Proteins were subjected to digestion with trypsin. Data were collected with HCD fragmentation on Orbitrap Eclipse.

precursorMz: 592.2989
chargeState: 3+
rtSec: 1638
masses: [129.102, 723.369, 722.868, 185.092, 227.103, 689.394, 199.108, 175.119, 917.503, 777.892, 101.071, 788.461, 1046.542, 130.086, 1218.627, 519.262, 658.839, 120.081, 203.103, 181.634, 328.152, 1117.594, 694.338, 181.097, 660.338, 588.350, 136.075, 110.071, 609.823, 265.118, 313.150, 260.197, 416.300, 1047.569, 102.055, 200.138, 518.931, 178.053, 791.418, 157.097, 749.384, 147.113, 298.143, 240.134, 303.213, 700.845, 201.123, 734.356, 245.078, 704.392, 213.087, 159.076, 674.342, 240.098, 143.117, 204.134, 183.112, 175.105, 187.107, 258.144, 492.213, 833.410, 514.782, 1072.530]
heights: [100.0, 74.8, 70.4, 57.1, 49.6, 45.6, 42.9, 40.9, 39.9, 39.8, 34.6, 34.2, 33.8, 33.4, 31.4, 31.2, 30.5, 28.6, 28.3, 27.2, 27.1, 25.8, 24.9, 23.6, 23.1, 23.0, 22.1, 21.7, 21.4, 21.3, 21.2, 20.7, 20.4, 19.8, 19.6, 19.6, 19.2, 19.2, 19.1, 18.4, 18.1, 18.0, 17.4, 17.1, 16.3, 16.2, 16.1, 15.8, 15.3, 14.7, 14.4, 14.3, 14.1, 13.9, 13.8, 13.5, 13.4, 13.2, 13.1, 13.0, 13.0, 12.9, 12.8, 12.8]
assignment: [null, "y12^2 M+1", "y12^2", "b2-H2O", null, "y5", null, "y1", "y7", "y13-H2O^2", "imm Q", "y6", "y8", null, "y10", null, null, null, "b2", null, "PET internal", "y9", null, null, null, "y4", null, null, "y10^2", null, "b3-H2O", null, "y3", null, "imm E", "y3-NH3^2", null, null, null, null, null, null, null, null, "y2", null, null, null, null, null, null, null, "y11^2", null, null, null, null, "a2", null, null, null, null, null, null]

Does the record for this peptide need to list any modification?
Yes. Modification(s): carbamidomethylation on D12.

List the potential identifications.
TTQPETAEEVTD[+57.0215]LKR
Match confidence: 90%